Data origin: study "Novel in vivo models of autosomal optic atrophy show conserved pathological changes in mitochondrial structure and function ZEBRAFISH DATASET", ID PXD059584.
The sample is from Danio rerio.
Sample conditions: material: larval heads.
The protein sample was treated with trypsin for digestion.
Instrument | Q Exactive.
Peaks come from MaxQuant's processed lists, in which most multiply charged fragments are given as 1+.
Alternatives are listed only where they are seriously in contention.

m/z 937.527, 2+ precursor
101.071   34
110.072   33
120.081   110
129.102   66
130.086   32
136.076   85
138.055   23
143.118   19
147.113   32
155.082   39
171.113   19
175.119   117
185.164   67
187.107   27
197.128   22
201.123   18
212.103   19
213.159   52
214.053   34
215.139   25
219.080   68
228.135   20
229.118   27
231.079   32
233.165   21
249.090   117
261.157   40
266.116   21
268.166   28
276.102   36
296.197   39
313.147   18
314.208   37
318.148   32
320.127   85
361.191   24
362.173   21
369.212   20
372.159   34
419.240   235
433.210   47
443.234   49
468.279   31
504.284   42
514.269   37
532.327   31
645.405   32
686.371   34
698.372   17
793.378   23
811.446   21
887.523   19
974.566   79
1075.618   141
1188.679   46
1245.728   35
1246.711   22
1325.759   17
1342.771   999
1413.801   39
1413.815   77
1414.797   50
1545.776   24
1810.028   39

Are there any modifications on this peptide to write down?
Yes, the peptide bears oxidation on M4.

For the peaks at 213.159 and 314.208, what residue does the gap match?
The difference is 101.049, which corresponds to threonine (T), residue mass 101.048.

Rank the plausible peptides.
VLTM(ox)APGLTSLEIIPFR - 99%

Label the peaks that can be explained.
175.119	y1+
419.240	y3+
532.327	y4+
645.405	y5+
887.523	y7+
974.566	y8+
1075.618	y9+
1245.728	y11+
1342.771	y12+
1413.815	y13+
213.159	b2+
314.208	b3+
1325.759	y12-NH3+
296.197	b3-H2O+
443.234	b4-H2O+
468.279	b5-CH4SO+
514.269	b5-H2O+
185.164	a2+
143.118	internal-GL-CO
155.082	internal-PG
171.113	internal-GL
197.128	internal-LT-H2O
201.123	internal-SL
215.139	internal-LT
219.080	internal-M(ox)A
231.079	internal-TM(ox)-H2O
249.090	internal-TM(ox)
268.166	internal-PGL
320.127	internal-TM(ox)A
362.173	internal-LTM(ox)
369.212	internal-PGLT
433.210	internal-LTM(ox)A
120.081	imm(F)

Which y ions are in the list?
y1, y3, y4, y5, y7, y8, y9, y11, y12 and y13.

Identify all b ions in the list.
b2 and b3.